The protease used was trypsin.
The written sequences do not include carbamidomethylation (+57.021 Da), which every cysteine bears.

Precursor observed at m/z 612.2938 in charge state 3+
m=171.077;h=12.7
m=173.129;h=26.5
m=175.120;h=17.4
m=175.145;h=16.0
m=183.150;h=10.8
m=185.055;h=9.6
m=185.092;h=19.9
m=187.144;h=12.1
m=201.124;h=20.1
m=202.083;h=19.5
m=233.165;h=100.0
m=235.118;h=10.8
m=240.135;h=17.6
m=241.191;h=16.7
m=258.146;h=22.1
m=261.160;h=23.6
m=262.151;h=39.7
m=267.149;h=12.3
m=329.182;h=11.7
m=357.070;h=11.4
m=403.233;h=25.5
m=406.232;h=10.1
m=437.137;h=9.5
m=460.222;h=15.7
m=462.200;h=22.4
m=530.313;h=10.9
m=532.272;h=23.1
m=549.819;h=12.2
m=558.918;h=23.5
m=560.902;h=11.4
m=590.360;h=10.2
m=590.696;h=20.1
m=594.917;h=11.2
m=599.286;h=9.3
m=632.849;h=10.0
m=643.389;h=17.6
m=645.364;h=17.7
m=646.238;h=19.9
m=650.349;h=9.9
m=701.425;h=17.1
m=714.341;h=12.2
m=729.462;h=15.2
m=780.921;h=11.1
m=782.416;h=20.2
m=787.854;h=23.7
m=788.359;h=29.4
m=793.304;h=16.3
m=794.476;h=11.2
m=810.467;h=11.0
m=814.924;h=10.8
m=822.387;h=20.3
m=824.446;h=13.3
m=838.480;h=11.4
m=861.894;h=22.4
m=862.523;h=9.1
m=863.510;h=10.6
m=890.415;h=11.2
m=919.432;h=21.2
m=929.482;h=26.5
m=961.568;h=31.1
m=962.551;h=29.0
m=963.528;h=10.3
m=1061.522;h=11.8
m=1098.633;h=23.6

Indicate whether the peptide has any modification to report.
No, there is none to report.

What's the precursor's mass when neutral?
By the relation M = (m/z − 1.00728) × 3, M is 1833.860 Da.

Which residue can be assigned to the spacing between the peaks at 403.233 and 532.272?
Measured gap 129.039 versus residue mass 129.043: a match to glutamate (E).

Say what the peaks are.
y4 (403.233) | y5 +E (532.272) | y6 +I (645.364) | y7 +H (782.416) | y8 +F (929.482) | y10++ +HM (599.286) | y13++ +FDD (787.854) | b2 +IF (261.160) | y2-NH3 (258.146) | y3-NH3 (329.182) | a2 (233.165) | y13++ 13C (788.359)

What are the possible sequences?
IFFDDHMFHIEGAQK (0.99)

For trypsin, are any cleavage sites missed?
No missed cleavages.

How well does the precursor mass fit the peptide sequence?
That is an error of +4.8 ppm, since the calculated m/z is 612.2909.